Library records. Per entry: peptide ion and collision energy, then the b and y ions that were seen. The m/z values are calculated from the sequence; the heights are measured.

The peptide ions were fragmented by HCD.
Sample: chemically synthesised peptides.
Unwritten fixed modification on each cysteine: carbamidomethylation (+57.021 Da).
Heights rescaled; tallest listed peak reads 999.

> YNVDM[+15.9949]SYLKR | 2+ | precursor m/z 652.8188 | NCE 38
175.12 509 y1
278.11 999 b2
303.21 140 y2
333.70 10 y5^2
377.18 40 b3
407.22 50 y6^2
416.30 120 y3
464.73 70 y7^2
492.21 10 b4
514.27 30 y8^2
571.29 20 y9^2
579.36 120 y4
666.39 240 y5
813.43 90 y6
928.46 160 y7
1027.52 60 y8
1141.57 20 y9

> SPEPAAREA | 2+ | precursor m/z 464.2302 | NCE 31
185.09 250 b2
307.67 150 y6^2
314.13 90 b3
375.20 30 y3
420.71 40 y8^2
446.24 70 y4
517.27 120 y5
614.33 999 y6
743.37 190 y7
840.42 20 y8

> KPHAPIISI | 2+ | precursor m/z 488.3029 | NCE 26
132.10 210 y1
219.13 999 y2
226.15 120 b2
266.16 10 b5^2
322.70 110 b6^2
332.22 60 y3
363.21 40 b3
379.24 320 b7^2
422.76 490 b8^2
434.25 100 b4
542.35 50 y5
613.39 20 y6
644.39 340 b6
750.45 50 y7
757.47 619 b7
844.50 150 b8

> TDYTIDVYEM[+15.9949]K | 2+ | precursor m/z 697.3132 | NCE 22
147.11 50 y1
217.08 490 b2
294.15 110 y2
380.15 330 b3
423.19 150 y3
457.22 20 y7^2
481.19 360 b4
507.74 20 y8^2
586.25 430 y4
589.28 529 y9^2
594.28 120 b5
646.79 20 y10^2
685.32 190 y5
709.30 100 b6
800.35 999 y6
808.37 80 b7
913.43 619 y7
971.44 30 b8
1014.48 609 y8
1100.48 10 b9
1177.54 390 y9
1247.51 10 b10
1292.57 30 y10

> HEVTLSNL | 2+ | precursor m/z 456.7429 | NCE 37
132.10 280 y1
234.12 20 b4^2
246.14 50 y2
267.11 999 b2
366.18 430 b3
467.22 430 b4
580.31 130 b5
667.34 40 b6

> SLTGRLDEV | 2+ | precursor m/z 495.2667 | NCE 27
118.09 80 y1
201.12 240 b2
247.13 10 y2
302.17 30 b3
395.21 60 y7^2
436.73 20 b8^2
515.29 10 b5
628.38 20 b6
631.34 10 y5
688.36 170 y6
743.40 70 b7
789.41 999 y7
872.45 140 b8

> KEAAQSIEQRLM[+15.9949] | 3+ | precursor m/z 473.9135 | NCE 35
166.05 200 y1
258.14 60 b2
264.64 90 b5^2
279.14 70 y2
282.15 10 y4^2
308.16 50 b6^2
329.18 90 b3
400.22 210 b4
403.22 10 y6^2
435.24 110 y3
493.25 30 b9^2
528.28 210 b5
546.28 60 y9^2
563.30 519 y4
571.30 80 b10^2
615.31 500 b6
692.34 999 y5
728.39 60 b7
805.42 70 y6
857.44 10 b8
892.46 60 y7

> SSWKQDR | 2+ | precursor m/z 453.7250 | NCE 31
175.07 130 b2
175.12 400 y1
273.65 70 y4^2
290.15 100 y2
366.69 360 y5^2
410.21 350 y6^2
418.20 709 y3
546.30 999 y4
617.30 10 b5
732.38 460 y5
819.41 40 y6

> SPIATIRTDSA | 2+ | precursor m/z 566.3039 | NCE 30
177.09 50 y2
185.09 430 b2
298.18 280 b3
369.21 200 b4
470.26 40 b5
474.26 20 y9^2
478.26 50 b9^2
521.78 30 b10^2
522.79 300 y10^2
549.26 100 y5
662.35 170 y6
739.45 20 b7
763.39 579 y7
834.43 999 y8
947.52 350 y9
955.52 30 b9

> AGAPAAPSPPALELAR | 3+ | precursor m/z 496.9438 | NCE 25
129.07 523 b2
175.12 71 y1
200.10 619 b3
246.16 95 y2
297.16 71 b4
301.19 119 y5^2
359.24 214 y3
368.19 190 b5
385.23 166 y7^2
433.76 119 y8^2
439.23 95 b6
488.28 500 y4
525.80 95 y10^2
561.32 48 y11^2
601.37 380 y5
645.36 642 y13^2
672.40 309 y6
680.88 95 y14^2
709.39 119 y15^2
769.46 999 y7
866.51 48 y8
1050.59 166 y10

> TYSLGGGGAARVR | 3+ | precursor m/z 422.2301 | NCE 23
265.12 100 b2
352.15 20 b3
372.22 20 y8^2
400.73 210 y9^2
457.27 120 y10^2
500.79 999 y11^2
582.32 50 y12^2

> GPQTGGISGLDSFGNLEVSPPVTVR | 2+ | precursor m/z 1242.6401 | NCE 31
155.08 60 b2
175.12 180 y1
274.19 40 y2
283.14 70 b3
375.24 150 y3
384.19 90 b4
441.21 50 b5
498.23 60 b6
571.36 90 y5
611.31 110 b7
668.41 999 y6
698.35 50 b8
755.44 579 y7
854.51 260 y8
868.45 30 b10
983.55 180 y9
1096.64 130 y10
1210.68 80 y11
1214.13 20 y24^2
1267.70 260 y12
1414.77 100 y13
1501.80 230 y14
1616.83 130 y15
1729.91 60 y16
1786.93 120 y17
1873.97 210 y18

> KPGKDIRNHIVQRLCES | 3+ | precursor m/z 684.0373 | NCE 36
106.05 30 y1
226.15 110 b2
283.18 70 b3
395.12 30 y3
411.27 20 b4
523.80 20 b9^2
526.30 60 b5
571.29 20 y9^2
580.34 20 b10^2
629.87 20 b11^2
664.31 30 y5
693.90 10 b12^2
706.36 40 y11^2
762.91 899 y12^2
792.37 70 y6
820.42 130 y13^2
884.47 80 y14^2
891.44 200 y7
912.98 380 y15^2
961.50 999 y16^2
1004.52 60 y8
1141.58 40 y9
1255.62 30 y10

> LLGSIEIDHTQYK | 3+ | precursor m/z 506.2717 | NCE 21
227.18 120 b2
573.79 20 y9^2
617.31 30 y10^2
645.82 999 y11^2
702.36 180 y12^2
791.37 10 y6